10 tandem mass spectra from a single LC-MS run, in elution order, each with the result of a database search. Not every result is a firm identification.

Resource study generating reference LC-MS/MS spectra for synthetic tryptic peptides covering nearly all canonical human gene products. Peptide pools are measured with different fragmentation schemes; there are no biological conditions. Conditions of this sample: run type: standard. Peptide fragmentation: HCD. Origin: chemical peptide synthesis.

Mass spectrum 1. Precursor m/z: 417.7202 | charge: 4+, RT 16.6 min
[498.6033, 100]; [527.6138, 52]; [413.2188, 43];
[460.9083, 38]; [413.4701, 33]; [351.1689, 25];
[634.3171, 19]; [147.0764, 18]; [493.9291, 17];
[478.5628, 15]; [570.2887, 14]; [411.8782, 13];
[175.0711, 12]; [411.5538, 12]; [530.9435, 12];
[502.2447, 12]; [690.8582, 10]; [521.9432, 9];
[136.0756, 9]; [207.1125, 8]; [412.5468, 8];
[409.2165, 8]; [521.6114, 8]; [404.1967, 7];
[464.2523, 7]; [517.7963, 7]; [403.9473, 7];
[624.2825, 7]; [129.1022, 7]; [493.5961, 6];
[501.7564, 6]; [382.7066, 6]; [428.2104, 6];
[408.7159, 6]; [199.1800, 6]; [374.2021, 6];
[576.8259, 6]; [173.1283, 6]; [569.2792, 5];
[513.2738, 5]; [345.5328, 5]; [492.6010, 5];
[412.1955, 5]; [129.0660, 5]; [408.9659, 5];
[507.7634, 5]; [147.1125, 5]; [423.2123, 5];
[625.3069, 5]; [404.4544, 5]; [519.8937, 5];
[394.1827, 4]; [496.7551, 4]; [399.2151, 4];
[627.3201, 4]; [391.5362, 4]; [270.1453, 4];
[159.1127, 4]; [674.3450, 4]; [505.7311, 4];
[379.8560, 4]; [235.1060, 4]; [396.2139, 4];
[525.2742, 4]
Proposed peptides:
1) SSLIQHQRFHTGEK (prob. 99%)
Calculated mass: 1666.8540 Da
Peak annotations: 129.1022 y1-H2O+, 147.0764 a2+, 147.1125 y1+, 175.0711 b2+, 270.1453 b3-H2O+, 351.1689 y6-NH3++, 374.2021 y12++++, 394.1827 internal QHQ, 413.2188 parent-H2O++++, 413.4701 parent-H2O++++ 13C, 423.2123 y10+++, 460.9083 y11+++, 498.6033 y12+++, 501.7564 y8++, 527.6138 y13+++, 570.2887 y9++, 625.3069 y10-H2O++, 634.3171 y10++, 690.8582 y11++

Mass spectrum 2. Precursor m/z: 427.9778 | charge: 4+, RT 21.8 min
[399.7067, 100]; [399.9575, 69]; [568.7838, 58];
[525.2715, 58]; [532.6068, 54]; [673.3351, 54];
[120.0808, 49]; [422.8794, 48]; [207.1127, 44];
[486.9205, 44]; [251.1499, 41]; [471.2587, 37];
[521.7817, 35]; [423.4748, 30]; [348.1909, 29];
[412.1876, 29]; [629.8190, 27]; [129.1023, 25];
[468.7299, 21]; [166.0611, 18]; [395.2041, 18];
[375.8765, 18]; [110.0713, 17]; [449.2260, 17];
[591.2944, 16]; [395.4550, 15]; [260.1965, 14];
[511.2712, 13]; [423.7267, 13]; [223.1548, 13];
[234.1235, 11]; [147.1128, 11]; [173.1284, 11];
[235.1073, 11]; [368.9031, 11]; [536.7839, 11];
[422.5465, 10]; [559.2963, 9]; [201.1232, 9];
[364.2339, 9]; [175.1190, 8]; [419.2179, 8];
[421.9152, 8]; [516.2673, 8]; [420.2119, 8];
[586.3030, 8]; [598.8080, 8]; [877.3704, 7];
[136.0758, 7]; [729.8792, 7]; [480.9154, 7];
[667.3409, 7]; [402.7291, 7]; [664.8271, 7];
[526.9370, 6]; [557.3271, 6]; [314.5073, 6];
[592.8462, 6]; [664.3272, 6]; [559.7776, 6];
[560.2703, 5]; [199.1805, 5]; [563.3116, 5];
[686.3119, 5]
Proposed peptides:
1) IHLSSETHRSC(cam)LLR (prob. 99%)
Calculated mass: 1707.8839 Da
Peak annotations: 110.0713 H immonium, 175.1190 y1+, 223.1548 a2+, 251.1499 b2+, 314.5073 y7+++, 348.1909 y8+++, 364.2339 b3+, 399.7067 y13++++, 399.9575 y13++++ 13C, 402.7291 y6++, 420.2119 y10+++, 423.4748 parent-H2O++++, 423.7267 parent-H2O++++ 13C, 449.2260 y11+++, 471.2587 y7++, 486.9205 y12+++, 521.7817 y8++, 532.6068 y13+++, 586.3030 y9++, 629.8190 y10++, 664.3272 y11-H2O++, 664.8271 y11-NH3++, 667.3409 b6+, 673.3351 y11++, 729.8792 y12++

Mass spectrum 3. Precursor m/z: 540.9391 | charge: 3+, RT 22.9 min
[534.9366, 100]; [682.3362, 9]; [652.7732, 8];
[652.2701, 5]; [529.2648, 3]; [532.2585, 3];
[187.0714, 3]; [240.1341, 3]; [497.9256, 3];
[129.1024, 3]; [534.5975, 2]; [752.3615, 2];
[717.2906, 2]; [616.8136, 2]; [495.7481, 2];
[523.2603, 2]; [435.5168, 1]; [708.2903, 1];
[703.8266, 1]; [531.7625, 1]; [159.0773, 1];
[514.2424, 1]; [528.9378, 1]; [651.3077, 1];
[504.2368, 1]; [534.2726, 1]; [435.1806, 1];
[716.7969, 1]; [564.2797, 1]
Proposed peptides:
1) EKMNKPELFNGGEK (prob. 90%)
Calculated mass: 1619.7977 Da
Peak annotations: 129.1024 y1-H2O+, 159.0773 internal GE-CO, 187.0714 internal GE, 240.1341 b2-H2O+, 495.7481 y9++, 497.9256 y13+++, 504.2368 y5+, 534.9366 parent-H2O+++, 616.8136 y11++, 651.3077 y6+, 682.3362 y12++

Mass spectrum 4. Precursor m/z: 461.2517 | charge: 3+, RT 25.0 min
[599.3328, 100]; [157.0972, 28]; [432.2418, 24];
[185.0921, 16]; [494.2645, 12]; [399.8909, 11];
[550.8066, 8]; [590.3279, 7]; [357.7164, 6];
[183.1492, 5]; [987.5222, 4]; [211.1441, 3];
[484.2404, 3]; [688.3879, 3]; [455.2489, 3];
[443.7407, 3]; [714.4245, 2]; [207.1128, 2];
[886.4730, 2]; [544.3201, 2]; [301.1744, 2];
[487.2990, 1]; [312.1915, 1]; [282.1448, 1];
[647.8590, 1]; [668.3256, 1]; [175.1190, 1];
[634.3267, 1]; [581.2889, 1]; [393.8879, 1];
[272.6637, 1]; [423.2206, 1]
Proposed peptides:
1) SPPLTGDLGGPSKR (prob. 99%)
Calculated mass: 1380.7361 Da
Peak annotations: 157.0972 a2+, 175.1190 y1+, 183.1492 internal PL-CO, 185.0921 b2+, 211.1441 internal PL, 272.6637 y5++, 282.1448 b3+, 301.1744 y6++, 312.1915 internal PLT, 357.7164 y7++, 399.8909 y12+++, 432.2418 y13+++, 443.7407 y9++, 455.2489 parent-H2O+++, 484.2404 internal PLTGD, 487.2990 y4+, 494.2645 y10++, 544.3201 y5+, 550.8066 y11++, 581.2889 internal PPLTGD, 590.3279 y12-H2O++, 599.3328 y12++, 647.8590 y13++, 668.3256 b7+, 714.4245 y7+, 886.4730 y9+, 987.5222 y10+

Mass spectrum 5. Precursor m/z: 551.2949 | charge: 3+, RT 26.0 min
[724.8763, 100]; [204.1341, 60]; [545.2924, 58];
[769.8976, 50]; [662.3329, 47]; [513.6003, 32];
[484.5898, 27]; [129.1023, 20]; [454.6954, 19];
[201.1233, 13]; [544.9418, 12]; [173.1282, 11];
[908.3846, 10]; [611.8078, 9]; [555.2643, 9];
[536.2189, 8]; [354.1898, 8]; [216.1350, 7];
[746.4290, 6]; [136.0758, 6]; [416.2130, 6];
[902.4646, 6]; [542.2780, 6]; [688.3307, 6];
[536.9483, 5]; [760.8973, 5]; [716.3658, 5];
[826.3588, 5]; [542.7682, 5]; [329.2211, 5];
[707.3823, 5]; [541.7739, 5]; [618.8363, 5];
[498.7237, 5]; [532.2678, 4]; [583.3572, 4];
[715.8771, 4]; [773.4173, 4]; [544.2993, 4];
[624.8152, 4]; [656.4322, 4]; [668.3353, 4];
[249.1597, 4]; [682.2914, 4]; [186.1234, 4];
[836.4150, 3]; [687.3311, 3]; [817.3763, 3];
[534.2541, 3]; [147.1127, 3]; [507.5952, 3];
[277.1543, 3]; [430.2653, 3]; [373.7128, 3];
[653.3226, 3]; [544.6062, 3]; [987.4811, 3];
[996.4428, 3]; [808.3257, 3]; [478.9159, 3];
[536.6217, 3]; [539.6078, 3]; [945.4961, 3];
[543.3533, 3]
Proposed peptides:
1) ISKTILC(cam)EYKPDGK (prob. 99%)
Calculated mass: 1650.8651 Da
Peak annotations: 129.1023 y1-H2O+, 136.0758 Y immonium, 147.1127 y1+, 173.1282 a2+, 186.1234 y2-H2O+, 201.1233 b2+, 204.1341 y2+, 216.1350 internal SK, 329.2211 b3+, 354.1898 y6++, 416.2130 y4+, 430.2653 b4+, 484.5898 y12+++, 498.7237 y8++, 513.6003 y13+++, 543.3533 b5+, 545.2924 parent-H2O+++, 555.2643 y9++, 611.8078 y10++, 618.8363 b10++, 653.3226 y11-H2O++, 656.4322 b6+, 662.3329 y11++, 715.8771 b12-H2O++, 716.3658 b12-NH3++, 724.8763 b12++, 760.8973 y13-H2O++, 769.8976 y13++, 836.4150 y7+, 996.4428 y8+

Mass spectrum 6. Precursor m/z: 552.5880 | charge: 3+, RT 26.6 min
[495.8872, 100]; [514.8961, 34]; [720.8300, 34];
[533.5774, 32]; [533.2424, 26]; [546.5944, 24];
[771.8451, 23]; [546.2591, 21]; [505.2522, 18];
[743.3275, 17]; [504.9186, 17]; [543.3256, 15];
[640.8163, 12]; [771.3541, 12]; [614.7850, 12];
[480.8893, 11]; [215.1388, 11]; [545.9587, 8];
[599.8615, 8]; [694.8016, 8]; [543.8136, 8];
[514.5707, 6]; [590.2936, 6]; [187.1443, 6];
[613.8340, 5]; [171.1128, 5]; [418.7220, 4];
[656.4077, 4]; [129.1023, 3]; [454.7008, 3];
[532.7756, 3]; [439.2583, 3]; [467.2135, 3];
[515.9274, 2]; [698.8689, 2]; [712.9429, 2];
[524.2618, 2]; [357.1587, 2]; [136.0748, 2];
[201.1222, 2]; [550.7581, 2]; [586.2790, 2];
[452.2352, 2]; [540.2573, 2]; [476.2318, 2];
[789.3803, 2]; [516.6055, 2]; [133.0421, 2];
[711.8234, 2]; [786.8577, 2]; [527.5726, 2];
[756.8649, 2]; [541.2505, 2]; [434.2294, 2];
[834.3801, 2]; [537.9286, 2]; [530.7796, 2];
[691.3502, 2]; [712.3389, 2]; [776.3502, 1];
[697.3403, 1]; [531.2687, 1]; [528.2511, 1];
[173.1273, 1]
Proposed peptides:
1) LGPC(cam)GAYFRC(cam)QNGR (prob. 90%)
Calculated mass: 1654.7457 Da
Peak annotations: 133.0421 C(cam) immonium, 136.0748 Y immonium, 171.1128 b2+, 467.2135 b5-H2O+, 495.8872 y12+++, 514.8961 y13+++, 550.7581 y8++, 586.2790 y9++, 614.7850 y10++, 694.8016 y11++, 743.3275 y12++, 771.8451 y13++

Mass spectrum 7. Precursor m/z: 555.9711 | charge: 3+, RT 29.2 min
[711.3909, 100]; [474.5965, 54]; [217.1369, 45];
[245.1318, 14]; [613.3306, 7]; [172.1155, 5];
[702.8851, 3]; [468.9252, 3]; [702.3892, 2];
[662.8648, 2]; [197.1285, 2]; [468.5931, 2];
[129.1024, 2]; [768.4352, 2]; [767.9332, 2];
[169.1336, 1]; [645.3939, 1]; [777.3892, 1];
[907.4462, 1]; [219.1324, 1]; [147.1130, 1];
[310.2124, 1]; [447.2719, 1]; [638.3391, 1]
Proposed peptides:
1) MIPVLHNTDLEQKK (prob. 90%)
Calculated mass: 1664.8920 Da
Peak annotations: 129.1024 y1-H2O+, 147.1130 y1+, 169.1336 internal PV-CO, 197.1285 internal PV, 217.1369 a2+, 245.1318 b2+, 310.2124 internal IPV, 447.2719 internal PVLH, 474.5965 y12+++, 613.3306 y10++, 645.3939 y5+, 662.8648 y11++, 702.3892 y12-H2O++, 702.8851 y12-H2O++ 13C, 711.3909 y12++, 767.9332 y13++, 768.4352 y13++ 13C

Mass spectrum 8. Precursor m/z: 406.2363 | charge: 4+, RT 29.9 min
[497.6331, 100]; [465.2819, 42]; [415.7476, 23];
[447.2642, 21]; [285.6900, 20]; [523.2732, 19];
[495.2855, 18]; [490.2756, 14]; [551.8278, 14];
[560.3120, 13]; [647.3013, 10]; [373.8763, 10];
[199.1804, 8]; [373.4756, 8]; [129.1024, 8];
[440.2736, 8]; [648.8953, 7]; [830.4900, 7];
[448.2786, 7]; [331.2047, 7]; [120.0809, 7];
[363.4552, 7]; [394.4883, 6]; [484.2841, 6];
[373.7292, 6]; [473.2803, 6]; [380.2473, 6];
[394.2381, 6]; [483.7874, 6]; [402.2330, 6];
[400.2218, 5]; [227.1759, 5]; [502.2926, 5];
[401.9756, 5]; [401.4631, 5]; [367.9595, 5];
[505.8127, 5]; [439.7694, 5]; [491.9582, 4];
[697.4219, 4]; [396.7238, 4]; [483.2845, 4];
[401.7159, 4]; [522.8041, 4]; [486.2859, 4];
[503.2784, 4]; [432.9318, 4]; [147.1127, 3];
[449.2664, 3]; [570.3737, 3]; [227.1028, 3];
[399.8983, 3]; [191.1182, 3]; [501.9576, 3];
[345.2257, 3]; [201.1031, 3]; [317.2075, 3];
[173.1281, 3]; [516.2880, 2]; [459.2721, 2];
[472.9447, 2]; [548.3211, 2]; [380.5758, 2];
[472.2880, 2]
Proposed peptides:
1) MPPPQKIPSVRPFK (prob. 90%)
Calculated mass: 1620.9174 Da
Peak annotations: 120.0809 F immonium, 129.1024 y1-H2O+, 147.1127 y1+, 201.1031 a2+, 373.4756 y13++++, 373.7292 y13++++ 13C, 396.7238 b7++, 401.9756 parent-NH3++++, 415.7476 y7++, 432.9318 y11+++, 465.2819 y12+++, 472.2880 y8++, 497.6331 y13+++, 548.3211 internal PPPQK, 648.8953 y11++, 697.4219 y12++, 830.4900 y7+

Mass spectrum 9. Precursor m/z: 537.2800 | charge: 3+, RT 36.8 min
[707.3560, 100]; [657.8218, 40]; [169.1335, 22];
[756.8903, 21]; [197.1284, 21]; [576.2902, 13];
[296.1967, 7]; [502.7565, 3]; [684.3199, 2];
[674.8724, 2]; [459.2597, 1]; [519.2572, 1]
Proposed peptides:
1) PVVYFC(cam)LGSAQGRR (prob. 90%)
Calculated mass: 1608.8195 Da
Peak annotations: 169.1335 a2+, 197.1284 b2+, 296.1967 b3+, 459.2597 b4+, 502.7565 y9++, 576.2902 y10++, 657.8218 y11++, 707.3560 y12++, 756.8903 y13++

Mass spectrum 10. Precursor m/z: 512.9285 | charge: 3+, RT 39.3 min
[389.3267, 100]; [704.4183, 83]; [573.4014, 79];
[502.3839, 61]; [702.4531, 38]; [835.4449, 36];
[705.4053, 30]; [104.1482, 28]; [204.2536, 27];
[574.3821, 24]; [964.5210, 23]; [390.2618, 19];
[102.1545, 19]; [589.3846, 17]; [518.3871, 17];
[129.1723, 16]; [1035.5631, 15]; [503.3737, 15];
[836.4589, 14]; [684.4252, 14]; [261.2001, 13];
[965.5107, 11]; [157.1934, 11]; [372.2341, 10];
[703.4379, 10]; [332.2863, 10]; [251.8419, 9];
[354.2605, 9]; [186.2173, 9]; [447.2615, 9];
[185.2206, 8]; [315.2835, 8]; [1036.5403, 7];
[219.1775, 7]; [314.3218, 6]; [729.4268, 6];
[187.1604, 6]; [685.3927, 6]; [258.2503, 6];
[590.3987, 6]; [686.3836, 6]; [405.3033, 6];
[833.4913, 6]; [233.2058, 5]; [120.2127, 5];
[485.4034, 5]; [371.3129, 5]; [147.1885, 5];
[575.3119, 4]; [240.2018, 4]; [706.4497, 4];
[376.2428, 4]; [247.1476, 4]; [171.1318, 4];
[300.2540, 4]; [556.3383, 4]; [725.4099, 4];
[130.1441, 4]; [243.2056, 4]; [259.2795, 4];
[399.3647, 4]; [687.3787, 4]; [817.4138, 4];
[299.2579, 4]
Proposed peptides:
1) KEFLADMEALGQGK (prob. 60%)
Peak annotations: none